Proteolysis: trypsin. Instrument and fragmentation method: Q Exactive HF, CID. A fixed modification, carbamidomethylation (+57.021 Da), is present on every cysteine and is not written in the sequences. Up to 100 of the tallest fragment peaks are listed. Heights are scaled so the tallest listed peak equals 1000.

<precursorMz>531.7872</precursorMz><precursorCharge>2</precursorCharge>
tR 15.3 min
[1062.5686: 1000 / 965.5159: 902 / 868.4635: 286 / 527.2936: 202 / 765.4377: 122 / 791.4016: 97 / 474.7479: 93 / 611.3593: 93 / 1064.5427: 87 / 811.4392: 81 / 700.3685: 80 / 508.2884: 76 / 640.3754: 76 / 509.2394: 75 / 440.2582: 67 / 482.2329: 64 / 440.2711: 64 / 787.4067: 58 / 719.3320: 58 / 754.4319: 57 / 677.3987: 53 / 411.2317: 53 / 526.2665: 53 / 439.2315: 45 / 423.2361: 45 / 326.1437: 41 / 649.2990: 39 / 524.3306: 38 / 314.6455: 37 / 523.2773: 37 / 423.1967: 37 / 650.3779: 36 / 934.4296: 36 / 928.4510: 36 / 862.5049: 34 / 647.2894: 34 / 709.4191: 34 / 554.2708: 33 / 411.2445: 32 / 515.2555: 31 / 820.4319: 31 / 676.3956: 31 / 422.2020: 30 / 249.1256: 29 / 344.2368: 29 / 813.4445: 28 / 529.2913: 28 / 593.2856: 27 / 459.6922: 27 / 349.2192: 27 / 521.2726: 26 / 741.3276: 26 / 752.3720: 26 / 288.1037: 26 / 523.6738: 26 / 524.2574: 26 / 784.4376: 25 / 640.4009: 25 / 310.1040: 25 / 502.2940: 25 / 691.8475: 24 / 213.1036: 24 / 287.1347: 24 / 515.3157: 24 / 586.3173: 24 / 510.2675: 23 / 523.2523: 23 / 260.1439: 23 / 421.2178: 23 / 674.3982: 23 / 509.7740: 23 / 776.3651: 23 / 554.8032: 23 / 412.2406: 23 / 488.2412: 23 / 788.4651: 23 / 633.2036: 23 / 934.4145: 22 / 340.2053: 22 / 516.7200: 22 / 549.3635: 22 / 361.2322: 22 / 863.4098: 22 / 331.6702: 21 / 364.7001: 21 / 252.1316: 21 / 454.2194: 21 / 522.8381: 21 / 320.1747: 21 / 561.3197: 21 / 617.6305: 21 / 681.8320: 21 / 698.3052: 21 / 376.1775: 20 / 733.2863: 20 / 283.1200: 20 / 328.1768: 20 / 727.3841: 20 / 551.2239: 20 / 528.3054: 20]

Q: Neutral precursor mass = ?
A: By the relation M = (m/z − 1.00728) × 2, M is 1061.560 Da.

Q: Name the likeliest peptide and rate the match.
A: PPGGNLSPAPR
Estimated confidence: 99%
Next best: none

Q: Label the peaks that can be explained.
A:
  440.2582 y4
  527.2936 y5
  640.3754 y6
  754.4319 y7
  811.4392 y8
  868.4635 y9
  965.5159 y10
  252.1316 b3
  423.1967 b5
  791.4016 b9
  423.2361 y4-17
  510.2675 y5-17
  474.7479 y10-17^2
  523.2773 parent-17^2
  1062.5686 parent
  326.1437 int PGGN
  439.2315 int PGGNL

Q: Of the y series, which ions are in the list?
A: y4, y5, y6, y7, y8, y9 and y10.